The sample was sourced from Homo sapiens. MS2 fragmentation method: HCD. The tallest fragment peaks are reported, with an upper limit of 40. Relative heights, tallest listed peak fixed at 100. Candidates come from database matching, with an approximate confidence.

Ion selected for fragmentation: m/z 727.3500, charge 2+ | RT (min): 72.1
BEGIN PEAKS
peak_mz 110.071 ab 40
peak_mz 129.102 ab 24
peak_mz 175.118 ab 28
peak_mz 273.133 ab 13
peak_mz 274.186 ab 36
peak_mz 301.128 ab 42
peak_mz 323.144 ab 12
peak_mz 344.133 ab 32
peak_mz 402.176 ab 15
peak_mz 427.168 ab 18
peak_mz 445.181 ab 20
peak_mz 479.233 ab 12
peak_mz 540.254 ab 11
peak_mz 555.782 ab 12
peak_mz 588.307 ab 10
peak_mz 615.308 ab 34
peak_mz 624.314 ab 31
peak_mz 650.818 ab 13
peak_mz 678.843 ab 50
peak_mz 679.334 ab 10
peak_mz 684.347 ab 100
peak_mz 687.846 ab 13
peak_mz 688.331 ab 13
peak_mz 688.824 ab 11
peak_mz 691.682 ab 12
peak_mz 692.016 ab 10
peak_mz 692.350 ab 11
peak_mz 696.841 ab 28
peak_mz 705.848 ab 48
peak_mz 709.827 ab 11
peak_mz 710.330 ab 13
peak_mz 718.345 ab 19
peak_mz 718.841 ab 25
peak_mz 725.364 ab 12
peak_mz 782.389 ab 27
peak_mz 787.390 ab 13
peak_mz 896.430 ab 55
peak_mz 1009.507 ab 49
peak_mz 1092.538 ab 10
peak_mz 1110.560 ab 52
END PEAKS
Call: [Carbamyl]-YHTINGHNAEVR, 0.99
Elemental formula: C61H92N22O20
Monoisotopic mass: 1452.6858 Da
Intensity explained: 53%
Protein: Heterogeneous nuclear ribonucleoproteins A2/B1 (HNRNPA2B1, P22626)
Residues: 174-185
Protein's organism: Homo sapiens
Precursor neutral mass: 1452.685 Da
Residues whose order the peaks leave open: N8-E10
Annotation:
m/z 175.118: y1
m/z 274.186: y2
m/z 588.307: y5
m/z 725.364: y6
m/z 782.389: y7
m/z 896.430: y8
m/z 1009.507: y9
m/z 1110.560: y10
m/z 555.782: y10++
m/z 624.314: y11++
m/z 344.133: b2
m/z 445.181: b3
m/z 615.308: y11-H2O++
m/z 427.168: b3-H2O
m/z 540.254: b4-H2O
m/z 718.345: prec-H2O++
m/z 323.144: internal HNA
m/z 110.071: Imm-H
m/z 718.841: prec-H2O++ 13C